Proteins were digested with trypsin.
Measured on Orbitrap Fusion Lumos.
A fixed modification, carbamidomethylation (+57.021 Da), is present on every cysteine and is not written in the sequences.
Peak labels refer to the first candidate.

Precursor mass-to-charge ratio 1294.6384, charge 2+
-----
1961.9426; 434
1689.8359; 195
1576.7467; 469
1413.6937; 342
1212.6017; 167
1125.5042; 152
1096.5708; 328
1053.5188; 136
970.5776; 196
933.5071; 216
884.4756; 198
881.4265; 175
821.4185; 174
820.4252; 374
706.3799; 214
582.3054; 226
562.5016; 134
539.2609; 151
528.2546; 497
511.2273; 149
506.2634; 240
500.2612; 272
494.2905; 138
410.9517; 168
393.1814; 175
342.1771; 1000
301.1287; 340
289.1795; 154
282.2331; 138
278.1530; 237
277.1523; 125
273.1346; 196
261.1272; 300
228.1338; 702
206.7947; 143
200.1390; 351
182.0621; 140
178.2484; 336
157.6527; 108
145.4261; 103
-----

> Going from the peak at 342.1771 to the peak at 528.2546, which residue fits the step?
Taking the difference yields 186.0775, in agreement with tryptophan (W), residue mass 186.0793.

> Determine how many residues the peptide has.
Peptide length = 22 residues.

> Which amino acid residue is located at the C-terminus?
K = lysine.

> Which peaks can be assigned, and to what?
[(278.1530, "y2 +MK"), (393.1814, "y3 +D"), (506.2634, "y4 +L"), (706.3799, "y6 +SL"), (820.4252, "y7 +N"), (933.5071, "y8 +L"), (1096.5708, "y9 +Y"), (1413.6937, "y12 +TTD"), (1576.7467, "y13 +Y"), (1689.8359, "y14 +I"), (1961.9426, "y17 +GNT"), (228.1338, "b2 +NI"), (342.1771, "b3 +N"), (528.2546, "b4 +W"), (261.1272, "y2-NH3"), (511.2273, "b4-NH3"), (881.4265, "b8-H2O"), (200.1390, "a2"), (500.2612, "a4"), (273.1346, "internal-NW-CO"), (277.1523, "internal-IY"), (301.1287, "internal-NW")]

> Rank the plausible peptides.
NINWVGNTIYTTDYLNSLLDMK
Confidence: secure, 99%
Not ruled out: none